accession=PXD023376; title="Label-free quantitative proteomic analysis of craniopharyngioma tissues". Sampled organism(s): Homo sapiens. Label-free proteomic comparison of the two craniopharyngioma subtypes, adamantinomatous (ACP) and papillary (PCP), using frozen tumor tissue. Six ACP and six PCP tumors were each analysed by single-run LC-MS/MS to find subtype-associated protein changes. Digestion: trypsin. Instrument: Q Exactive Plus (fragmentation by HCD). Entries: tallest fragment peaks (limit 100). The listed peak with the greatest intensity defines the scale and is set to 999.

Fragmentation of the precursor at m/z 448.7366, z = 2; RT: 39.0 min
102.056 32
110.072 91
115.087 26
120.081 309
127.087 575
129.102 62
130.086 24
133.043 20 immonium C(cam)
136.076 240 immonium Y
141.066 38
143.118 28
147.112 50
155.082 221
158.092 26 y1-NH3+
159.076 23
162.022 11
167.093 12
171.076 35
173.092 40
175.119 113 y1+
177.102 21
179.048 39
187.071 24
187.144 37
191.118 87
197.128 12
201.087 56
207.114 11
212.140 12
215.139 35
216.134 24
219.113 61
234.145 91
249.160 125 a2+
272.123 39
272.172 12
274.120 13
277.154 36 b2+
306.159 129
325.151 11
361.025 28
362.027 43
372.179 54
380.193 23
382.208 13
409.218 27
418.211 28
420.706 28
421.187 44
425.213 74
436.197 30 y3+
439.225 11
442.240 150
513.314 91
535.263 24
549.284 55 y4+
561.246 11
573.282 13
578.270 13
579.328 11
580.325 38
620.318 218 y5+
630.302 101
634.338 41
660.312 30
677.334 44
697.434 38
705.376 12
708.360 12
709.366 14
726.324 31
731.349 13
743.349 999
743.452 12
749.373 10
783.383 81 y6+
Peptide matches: {"LYALC[Carbamidomethyl]TR": "secure, 98%"}
PTMs: carbamidomethylation on C5; Elemental formula: C39H65N11O11S; Calculated mass: 895.4586 Da; Mass error: +0.1 ppm; Explained intensity: 18%; Bond coverage: 5 of 6; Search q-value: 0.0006; Protein match: Metal transporter CNNM4 (CNNM4, Q6P4Q7); Protein positions: 147-153; Taxon: Homo sapiens; Residues the ladder does not order: C5-T6